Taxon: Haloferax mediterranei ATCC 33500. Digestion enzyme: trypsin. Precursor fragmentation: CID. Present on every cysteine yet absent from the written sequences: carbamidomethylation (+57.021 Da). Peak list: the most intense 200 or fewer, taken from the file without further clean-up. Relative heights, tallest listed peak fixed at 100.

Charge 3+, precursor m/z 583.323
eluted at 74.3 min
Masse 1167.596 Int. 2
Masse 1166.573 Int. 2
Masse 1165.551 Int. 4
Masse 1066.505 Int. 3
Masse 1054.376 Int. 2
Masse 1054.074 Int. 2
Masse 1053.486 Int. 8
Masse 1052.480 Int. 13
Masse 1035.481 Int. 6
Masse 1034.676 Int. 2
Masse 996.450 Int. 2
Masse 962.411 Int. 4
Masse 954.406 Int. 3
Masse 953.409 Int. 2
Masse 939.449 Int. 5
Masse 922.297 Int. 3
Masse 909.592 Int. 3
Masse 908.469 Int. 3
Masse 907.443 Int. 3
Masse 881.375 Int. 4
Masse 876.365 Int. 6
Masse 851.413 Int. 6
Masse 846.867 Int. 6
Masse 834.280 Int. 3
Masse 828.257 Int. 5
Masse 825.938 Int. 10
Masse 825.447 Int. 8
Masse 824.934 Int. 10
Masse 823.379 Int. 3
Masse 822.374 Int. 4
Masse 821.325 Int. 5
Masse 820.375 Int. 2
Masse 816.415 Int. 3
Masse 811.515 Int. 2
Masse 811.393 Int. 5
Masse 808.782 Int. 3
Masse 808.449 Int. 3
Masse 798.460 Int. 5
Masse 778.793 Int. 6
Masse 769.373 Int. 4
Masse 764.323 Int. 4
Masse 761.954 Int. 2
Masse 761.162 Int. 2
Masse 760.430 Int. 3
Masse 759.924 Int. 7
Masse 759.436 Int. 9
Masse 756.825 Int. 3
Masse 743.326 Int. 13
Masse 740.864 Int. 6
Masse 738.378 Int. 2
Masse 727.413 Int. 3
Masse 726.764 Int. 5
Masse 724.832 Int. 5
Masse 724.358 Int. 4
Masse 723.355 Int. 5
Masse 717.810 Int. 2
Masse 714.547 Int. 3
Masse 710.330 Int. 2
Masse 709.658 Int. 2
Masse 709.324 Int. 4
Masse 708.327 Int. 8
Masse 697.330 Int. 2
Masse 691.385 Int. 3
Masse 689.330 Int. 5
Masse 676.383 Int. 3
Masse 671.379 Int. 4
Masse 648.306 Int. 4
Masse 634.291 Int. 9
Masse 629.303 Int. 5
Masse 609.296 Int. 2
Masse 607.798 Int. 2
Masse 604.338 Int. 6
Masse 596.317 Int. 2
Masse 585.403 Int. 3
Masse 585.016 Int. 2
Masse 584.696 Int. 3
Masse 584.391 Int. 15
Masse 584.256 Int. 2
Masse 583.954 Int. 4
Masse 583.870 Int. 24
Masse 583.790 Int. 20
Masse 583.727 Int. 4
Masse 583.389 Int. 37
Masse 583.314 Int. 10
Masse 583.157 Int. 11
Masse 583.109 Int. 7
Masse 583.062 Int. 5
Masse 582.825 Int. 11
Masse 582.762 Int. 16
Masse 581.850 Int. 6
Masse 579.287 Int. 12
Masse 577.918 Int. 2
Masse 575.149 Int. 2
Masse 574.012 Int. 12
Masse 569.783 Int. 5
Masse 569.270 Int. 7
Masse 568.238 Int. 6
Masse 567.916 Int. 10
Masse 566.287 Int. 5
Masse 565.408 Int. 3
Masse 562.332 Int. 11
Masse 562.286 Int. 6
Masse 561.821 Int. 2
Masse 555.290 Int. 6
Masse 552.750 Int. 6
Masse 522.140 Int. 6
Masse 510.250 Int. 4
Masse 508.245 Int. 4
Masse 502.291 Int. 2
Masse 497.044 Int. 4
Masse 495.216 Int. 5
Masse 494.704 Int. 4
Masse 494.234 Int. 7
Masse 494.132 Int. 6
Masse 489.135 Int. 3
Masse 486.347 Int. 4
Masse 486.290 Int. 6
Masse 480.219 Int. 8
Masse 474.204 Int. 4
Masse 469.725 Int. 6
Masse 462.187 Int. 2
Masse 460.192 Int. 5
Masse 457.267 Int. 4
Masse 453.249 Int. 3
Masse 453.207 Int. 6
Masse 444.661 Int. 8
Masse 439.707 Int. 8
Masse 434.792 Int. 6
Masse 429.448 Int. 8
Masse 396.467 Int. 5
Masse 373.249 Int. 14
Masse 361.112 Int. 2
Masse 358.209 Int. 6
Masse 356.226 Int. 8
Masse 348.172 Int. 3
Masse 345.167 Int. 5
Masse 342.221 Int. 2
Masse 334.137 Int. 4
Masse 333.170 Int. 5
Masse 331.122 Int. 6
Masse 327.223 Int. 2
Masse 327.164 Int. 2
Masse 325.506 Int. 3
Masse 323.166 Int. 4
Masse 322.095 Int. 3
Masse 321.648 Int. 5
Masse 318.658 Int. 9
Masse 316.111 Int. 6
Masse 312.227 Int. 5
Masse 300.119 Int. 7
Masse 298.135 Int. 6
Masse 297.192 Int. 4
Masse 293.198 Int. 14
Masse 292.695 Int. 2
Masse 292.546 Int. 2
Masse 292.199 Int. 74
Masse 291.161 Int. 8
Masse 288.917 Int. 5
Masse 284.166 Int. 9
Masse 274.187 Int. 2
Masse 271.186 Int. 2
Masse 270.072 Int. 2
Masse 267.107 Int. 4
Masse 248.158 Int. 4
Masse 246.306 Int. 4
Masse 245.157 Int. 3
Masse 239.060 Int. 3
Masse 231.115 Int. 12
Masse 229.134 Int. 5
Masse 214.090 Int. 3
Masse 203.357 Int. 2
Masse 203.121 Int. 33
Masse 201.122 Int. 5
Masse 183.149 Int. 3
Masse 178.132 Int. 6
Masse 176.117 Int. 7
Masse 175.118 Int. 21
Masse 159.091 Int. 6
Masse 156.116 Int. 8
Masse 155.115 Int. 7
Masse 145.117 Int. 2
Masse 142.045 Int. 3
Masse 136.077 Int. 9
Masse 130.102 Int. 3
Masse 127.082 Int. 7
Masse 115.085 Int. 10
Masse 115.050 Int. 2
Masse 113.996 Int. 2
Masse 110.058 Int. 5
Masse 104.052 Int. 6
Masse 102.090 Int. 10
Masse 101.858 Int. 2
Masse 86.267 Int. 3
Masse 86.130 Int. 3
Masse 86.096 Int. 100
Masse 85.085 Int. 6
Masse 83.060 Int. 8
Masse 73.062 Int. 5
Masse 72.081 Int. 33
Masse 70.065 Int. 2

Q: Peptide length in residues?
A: A total of 16 residues.

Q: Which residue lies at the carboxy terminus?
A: Residue: arginine (R).

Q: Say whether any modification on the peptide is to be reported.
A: No, none.

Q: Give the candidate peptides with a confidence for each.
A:
1) VMNDLHEVGGIPIVVR	very high

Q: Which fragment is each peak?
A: 70.065 is P immonium | 72.081 is V immonium | 86.096 is L/I immonium | 104.052 is M immonium | 175.118 is y(1) | 203.121 is a(2) | 231.115 is b(2) | 274.187 is y(2) | 292.199 is y(5)(2+) | 312.227 is internal-IVV | 356.226 is y(3)-NH3 | 373.249 is y(3) | 460.192 is b(4) | 469.725 is b(8)(2+) | 474.204 is internal-MNDL | 480.219 is internal-NDLH | 486.347 is y(4) | 495.216 is internal-DLHE | 759.436 is y(14)(2+) | 816.415 is y(15)-NH3(2+) | 824.934 is y(15)(2+) | 909.592 is y(9) | 1052.480 is b(10) | 1053.486 is b(10) isotope | 1165.551 is b(11)